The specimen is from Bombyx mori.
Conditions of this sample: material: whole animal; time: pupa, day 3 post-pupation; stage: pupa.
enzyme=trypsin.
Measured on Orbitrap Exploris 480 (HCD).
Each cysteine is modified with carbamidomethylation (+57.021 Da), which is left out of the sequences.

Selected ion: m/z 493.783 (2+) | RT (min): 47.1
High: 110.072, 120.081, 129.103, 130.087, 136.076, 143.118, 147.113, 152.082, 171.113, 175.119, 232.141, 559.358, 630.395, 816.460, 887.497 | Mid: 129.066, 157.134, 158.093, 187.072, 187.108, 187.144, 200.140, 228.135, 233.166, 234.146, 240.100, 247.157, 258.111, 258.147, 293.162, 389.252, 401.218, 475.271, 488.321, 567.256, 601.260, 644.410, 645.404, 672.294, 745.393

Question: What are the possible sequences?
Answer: VAGEAAVLTR
Assignment confidence: fairly confident

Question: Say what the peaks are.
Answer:
ion	m/z
y_1 +R	175.119
y_3 +LT	389.252
y_4 +V	488.321
y_5 +A	559.358
y_6 +A	630.395
y_8 +GE	816.460
y_9 +A	887.497
b_2 +VA	171.113
b_3 +G	228.135
y_1-NH3	158.093
a_2	143.118
a_3	200.140
AG internal	129.066
GE internal	187.072
AGE-H2O internal	240.100
AGE internal	258.111

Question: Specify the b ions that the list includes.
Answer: b2 and b3.

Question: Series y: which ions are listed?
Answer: y1, y3, y4, y5, y6, y8 and y9.

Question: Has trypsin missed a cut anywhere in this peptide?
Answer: Missed cleavages: none.

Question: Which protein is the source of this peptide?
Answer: Nucleoporin Nup58 (A0A8R2C6J3), residues 287 to 296; the same sequence is also encoded elsewhere (other genes: 2).